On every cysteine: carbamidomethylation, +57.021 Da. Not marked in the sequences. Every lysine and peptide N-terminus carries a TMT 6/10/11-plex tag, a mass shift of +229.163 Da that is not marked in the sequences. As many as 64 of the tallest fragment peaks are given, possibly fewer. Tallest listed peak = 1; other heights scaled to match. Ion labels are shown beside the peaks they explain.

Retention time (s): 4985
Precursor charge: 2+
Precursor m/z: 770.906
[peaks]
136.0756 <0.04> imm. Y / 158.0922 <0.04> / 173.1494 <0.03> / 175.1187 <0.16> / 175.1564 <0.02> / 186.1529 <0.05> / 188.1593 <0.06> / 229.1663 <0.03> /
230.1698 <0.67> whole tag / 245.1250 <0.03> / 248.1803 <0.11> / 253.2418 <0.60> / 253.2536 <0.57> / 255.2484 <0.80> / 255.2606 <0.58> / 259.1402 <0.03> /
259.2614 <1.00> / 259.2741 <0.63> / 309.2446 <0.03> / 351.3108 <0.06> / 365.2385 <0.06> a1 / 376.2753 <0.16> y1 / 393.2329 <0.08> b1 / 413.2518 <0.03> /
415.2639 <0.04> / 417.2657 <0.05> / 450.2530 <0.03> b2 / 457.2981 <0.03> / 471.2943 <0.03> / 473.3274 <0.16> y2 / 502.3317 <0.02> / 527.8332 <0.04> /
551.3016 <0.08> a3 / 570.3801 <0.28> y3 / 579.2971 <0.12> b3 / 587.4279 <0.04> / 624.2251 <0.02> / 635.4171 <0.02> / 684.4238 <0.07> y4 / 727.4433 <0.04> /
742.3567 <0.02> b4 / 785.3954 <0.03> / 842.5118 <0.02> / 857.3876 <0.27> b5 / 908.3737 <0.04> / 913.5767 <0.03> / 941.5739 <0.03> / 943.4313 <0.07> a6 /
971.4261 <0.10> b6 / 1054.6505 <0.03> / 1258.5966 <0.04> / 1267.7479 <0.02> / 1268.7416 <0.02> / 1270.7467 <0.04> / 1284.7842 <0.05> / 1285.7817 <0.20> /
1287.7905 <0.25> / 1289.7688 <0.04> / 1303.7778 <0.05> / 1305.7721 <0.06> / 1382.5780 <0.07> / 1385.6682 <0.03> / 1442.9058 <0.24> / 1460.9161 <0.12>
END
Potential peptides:
* YGEYDNPPK - 99%
Calculated mass: 1539.7975 Da | Explained intensity: 25% | Bonds covered: 8 of 8

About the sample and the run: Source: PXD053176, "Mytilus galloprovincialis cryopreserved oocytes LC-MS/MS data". The sample under study is from Mytilus galloprovincialis. Conditions of this sample: material: oocytes; multiplexed conditions: seawater control, DMSO 1.5 M, ethylene glycol 1.5 M, each cryoprotectant with flash freezing or monitored slow freezing; fraction: 3. enzyme=trypsin. Tandem mass spectra were obtained on LTQ Orbitrap Elite.